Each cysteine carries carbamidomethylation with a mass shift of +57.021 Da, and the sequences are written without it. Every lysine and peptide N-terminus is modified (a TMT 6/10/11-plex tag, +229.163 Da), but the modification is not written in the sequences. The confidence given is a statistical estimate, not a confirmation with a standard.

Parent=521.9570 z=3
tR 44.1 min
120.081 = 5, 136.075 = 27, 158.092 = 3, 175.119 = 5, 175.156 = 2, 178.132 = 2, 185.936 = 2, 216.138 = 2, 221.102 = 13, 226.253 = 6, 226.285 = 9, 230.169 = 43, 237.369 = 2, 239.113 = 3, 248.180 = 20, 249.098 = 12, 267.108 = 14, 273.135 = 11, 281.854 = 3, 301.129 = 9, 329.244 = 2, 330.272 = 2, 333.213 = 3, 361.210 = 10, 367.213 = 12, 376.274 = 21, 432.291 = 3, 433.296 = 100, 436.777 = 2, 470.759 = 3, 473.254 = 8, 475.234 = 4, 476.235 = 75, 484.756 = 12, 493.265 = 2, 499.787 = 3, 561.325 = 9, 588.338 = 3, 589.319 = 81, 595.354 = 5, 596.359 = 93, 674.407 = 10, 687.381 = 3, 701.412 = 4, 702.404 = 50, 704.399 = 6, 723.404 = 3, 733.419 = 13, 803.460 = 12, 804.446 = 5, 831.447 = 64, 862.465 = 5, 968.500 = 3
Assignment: MDLIEHYGK
Estimated probability: 99%
Alternatives: nothing close
Mods: only the fixed ones; Calculated mass: 1562.8532 Da; Protein match: GPN-loop GTPase 2 (GPN2, Q9H9Y4); Neutral mass: 1562.849 Da; Order not shown by the fragments: none
Identified fragments: 433.296 [y2] | 596.359 [y3] | 589.319 [b3] | 476.235 [b2] | 831.447 [b5] | 702.404 [b4] | 230.169 [cleaved tag] | 136.075 [immonium Y] | 376.274 [y1] | 267.108 [internal EH] | 733.419 [y4] | 367.213 [y4²⁺] | 484.756 [b6²⁺] | 249.098 [internal EH-H2O] | 273.135 [internal HY-CO] | 361.210 [b1] | 674.407 [a4] | 301.129 [internal HY] | 561.325 [a3] | 862.465 [y5] | 333.213 [a1] | 239.113 [internal EH-CO] | 968.500 [b6]

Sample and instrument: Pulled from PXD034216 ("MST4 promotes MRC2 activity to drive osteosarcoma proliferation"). Material from Homo sapiens was analysed. Proteins were subjected to digestion with trypsin. These are HCD spectra acquired on Orbitrap Fusion.